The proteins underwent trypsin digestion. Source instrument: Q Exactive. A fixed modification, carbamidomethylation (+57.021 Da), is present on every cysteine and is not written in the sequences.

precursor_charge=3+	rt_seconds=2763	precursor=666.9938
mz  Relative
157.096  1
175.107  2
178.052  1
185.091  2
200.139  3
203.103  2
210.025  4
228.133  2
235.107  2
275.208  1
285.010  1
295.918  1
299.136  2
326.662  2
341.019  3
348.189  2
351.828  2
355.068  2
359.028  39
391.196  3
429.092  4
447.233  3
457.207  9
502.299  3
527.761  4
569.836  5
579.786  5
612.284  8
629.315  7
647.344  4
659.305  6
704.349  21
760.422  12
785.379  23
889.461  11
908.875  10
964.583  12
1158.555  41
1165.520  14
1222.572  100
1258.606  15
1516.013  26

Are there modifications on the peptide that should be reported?
Yes. The peptide carries the following: oxidation on M10.

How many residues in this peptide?
Number of residues: 17.

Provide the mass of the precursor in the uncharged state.
A neutral mass of 1997.960 Da follows from (m/z − 1.00728) × 3.

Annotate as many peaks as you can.
1222.572,y10
785.379,y13(2+)
1165.520,y9
760.422,y6
889.461,y7
629.315,y5-H2O
647.344,y5
200.139,int(NL-CO)
391.196,int(NLY)
175.107,a2
203.103,b2
299.136,b3-H2O
235.107,int(YA)
185.091,b2-H2O
228.133,int(NL)
275.208,y2

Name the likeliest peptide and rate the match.
TTNLYAIGEM[+15.9949]EIEENKK
Est. probability: 99%

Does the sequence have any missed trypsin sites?
1 left uncut: after K16.